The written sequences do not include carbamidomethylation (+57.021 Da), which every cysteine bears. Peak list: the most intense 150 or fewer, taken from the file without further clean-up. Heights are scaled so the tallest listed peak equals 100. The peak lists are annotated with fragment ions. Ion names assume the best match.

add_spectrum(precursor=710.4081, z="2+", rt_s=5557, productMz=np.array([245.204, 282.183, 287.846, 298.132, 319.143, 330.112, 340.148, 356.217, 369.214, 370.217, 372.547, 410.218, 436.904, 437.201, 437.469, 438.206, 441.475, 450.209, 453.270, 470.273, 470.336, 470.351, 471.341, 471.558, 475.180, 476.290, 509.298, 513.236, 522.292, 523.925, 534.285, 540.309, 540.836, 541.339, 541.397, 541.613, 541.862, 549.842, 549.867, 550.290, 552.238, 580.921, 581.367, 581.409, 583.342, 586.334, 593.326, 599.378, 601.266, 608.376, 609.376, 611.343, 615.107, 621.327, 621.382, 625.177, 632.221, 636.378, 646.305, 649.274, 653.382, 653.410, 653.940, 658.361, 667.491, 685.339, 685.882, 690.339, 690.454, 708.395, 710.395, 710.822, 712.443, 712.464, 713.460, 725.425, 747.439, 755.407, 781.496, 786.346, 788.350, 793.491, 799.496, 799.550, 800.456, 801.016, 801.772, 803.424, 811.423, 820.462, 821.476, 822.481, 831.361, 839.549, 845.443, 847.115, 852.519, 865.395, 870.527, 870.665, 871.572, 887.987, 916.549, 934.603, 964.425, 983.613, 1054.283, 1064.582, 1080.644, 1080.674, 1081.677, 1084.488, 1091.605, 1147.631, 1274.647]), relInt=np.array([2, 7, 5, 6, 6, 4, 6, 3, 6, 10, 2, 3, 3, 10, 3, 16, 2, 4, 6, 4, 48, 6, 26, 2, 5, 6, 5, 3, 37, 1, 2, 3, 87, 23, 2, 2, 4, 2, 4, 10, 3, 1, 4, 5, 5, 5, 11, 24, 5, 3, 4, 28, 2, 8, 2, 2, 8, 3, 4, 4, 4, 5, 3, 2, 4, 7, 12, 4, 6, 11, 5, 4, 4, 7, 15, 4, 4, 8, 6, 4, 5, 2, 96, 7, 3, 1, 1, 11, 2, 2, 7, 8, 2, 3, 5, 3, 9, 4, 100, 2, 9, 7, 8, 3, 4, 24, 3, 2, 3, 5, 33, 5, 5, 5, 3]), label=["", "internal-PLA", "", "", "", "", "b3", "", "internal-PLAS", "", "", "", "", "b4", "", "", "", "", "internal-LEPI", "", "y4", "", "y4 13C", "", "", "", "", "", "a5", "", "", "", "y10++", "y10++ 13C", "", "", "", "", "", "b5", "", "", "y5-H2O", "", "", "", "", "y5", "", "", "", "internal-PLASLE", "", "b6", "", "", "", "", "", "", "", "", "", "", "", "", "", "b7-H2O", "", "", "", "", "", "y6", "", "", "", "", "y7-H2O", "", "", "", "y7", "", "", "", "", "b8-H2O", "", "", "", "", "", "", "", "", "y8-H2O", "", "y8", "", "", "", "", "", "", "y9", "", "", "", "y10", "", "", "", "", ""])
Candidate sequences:
1) [Gln->pyro-Glu]-QEVPLASLEPIIK (0.99)
Modifications: cyclisation to pyroglutamate on the N-terminus; Chemical formula: C66H110N14O20; Matched intensity: 58%

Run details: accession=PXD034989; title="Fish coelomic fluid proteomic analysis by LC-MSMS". Protease for the digest: trypsin. Spectrometer: timsTOF Pro.